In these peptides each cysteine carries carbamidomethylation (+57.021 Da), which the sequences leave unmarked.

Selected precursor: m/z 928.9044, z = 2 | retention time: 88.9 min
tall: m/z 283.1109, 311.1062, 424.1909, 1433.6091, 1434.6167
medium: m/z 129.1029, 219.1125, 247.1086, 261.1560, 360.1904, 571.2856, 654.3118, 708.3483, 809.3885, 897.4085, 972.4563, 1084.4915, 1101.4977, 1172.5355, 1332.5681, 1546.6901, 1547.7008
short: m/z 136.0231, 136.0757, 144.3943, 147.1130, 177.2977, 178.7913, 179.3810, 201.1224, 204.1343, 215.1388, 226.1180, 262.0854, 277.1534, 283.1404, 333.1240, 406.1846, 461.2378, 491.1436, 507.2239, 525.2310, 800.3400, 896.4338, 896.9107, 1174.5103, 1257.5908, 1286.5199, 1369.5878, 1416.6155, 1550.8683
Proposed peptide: M[+15.9949]YITCAEYTHFYGGK
Assignment confidence: 99%
Molecular formula: C84H117N19O25S2
Cleavages seen: 12 of 14
Protein's organism: Homo sapiens
Neutral mass: 1855.794 Da
Peaks accounted for: a2 283.11, b3 424.19, b2 311.11, b3-64 360.19, y11 1332.57, y3 261.16, y5 571.29, y10 1172.54, y6 708.35, y8 972.46, y7 809.39, y1-18 129.10, y13 iso1 1547.70, y9 1101.50, y13 1546.69, b2-64 247.11, b3-18 406.18, y1 147.11, b11-64 1369.59, Y immonium 136.08, b10 1286.52, int TCA 333.12, b4-18 507.22, b4-64 461.24, int IT 215.14, y2 204.13, int TC 262.09, int YI 277.15

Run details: The sample was obtained from Homo sapiens. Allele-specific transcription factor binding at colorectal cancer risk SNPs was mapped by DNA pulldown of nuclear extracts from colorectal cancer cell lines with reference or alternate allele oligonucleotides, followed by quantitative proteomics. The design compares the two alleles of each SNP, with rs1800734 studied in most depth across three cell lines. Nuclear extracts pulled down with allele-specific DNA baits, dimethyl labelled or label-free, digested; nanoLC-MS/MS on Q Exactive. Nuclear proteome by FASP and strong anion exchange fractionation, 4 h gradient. Sample details: strain: LoVo. Cleaved with trypsin. Fragmentation method: HCD.